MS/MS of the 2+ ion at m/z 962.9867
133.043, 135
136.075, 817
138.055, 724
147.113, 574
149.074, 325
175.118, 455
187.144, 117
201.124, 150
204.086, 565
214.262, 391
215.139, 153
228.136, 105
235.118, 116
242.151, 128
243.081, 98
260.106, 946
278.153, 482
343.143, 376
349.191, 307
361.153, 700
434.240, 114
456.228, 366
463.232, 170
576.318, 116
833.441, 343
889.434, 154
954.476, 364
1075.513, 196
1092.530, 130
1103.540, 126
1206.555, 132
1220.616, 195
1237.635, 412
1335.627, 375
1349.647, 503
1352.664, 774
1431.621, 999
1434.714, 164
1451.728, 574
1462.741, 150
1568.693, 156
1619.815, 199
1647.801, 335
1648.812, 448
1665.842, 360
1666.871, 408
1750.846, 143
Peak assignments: y1 +K at 147.113; y2 +M at 278.153; y3 +A at 349.191; y4 +N at 463.232; y5 +L at 576.318; y10 at 1237.635; y11 +D at 1352.664; y12 +V at 1451.728; y14 +TL at 1665.842; y14++ at 833.441; b2 +MQ at 260.106; b3 +T at 361.153; b10 at 1220.616; b11 +E at 1349.647; b12 +L at 1462.741; b14 +NA at 1647.801; y11-NH3 at 1335.627; y12-NH3 at 1434.714; y14-NH3 at 1648.812; b2-NH3 at 243.081; b3-H2O at 343.143; b4-H2O at 456.228; a14 at 1619.815; precursor-NH3++ at 954.476; int TL-CO at 187.144; int TL at 215.139; int LN at 228.136
Interpretation: MQTLVDQTRFELNAMK 99%
PTMs: none
Formula: C82H137N23O26S2
Calculated monoisotopic mass: 1923.9547 Da
Matched intensity: 60%
Protein's organism: Dreissena polymorpha
Precursor neutral mass: 1923.959 Da
Stretches of unproven order: M1-Q2, Q7-F10

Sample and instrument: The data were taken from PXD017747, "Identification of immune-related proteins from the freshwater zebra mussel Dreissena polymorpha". The sample is from Dreissena polymorpha. For digestion, trypsin was used. Mass spectrometer: Q Exactive HF.